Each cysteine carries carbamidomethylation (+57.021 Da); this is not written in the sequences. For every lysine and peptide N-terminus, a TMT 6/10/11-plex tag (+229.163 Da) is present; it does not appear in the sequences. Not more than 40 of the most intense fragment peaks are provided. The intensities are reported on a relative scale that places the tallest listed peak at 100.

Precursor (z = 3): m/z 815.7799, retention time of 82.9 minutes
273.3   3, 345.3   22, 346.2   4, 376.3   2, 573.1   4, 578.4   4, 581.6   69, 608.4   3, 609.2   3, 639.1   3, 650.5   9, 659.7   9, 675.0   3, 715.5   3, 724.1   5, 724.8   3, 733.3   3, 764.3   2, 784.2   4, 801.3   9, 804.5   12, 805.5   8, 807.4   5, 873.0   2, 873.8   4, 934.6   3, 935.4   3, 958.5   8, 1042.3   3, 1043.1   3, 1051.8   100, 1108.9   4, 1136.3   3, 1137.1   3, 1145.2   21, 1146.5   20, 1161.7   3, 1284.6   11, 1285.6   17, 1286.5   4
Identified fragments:
m/z 376.3: y1
m/z 578.4: y3
m/z 804.5: y5
m/z 1161.7: y6
m/z 581.6: y6(2+)
m/z 873.0: y11(2+)
m/z 345.3: b1
m/z 935.4: b6
m/z 1284.6: b9
m/z 934.6: b12(2+)
m/z 1042.3: y14-H2O(2+)
m/z 805.5: y5 13C
Interpretation: N[Deamidated]WGLSFYADKPETTK
Probability: 90%
Theoretical neutral mass: 2444.3196 Da
Explained intensity: 35%
Bonds covered: 7 of 14
Source protein: Alpha-1-acid glycoprotein 2 (ORM2, P19652)
Organism: Homo sapiens

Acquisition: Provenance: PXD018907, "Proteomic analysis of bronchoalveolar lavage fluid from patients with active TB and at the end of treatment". The origin of the sample is Homo sapiens. The sample: material: bronchoalveolar lavage fluid supernatant; mixed groups: active TB pretreatment and end of treatment in one TMT set; extract: albumin and IgG depleted, C18 StageTip fractionated peptides; fraction: fraction 7. Digestion: trypsin. Tandem mass spectra were obtained on Orbitrap Fusion Lumos by means of CID fragmentation. Fragment m/z values are accurate only to about 0.5.